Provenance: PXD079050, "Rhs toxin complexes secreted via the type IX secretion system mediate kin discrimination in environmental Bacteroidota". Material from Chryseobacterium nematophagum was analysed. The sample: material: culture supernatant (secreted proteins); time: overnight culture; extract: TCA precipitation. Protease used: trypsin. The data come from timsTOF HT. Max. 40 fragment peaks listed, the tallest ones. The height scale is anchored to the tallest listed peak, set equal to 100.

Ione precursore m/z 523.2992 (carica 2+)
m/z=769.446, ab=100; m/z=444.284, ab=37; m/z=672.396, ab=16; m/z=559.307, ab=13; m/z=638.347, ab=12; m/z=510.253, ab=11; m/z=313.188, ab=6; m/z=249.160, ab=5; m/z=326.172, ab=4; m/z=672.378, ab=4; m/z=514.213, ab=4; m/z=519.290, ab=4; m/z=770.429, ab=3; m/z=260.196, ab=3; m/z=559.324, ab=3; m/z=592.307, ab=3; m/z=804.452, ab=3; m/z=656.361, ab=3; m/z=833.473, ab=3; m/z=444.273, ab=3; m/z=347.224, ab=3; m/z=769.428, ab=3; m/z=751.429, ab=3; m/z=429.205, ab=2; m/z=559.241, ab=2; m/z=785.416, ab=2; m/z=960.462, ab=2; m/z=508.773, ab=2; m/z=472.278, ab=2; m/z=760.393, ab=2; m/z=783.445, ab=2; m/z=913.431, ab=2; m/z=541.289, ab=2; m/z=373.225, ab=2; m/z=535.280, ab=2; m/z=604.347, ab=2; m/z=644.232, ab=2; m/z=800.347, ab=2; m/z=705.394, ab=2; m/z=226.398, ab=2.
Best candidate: YIPIDPSKL (99%)
Mass error: -1.6 ppm
Intensity explained: 76%
Bond coverage: 6 of 8
Protein: Protein SirB1 N-terminal domain-containing protein (D1632_12650, A0A3M7LA92)
Residues: 480-488
Protein's organism: Chryseobacterium nematophagum
Observed mass: 1044.584 Da
Annotation: a2 at 249.160, y2 at 260.196, int PSK at 313.188, int PID at 326.172, y3 at 347.224, y4 at 444.284, int PIDPS at 510.253, y5-H2O at 541.289, y5 at 559.307, int PIDPSK at 638.347, y6 at 672.396, y7-H2O at 751.429, y7 at 769.446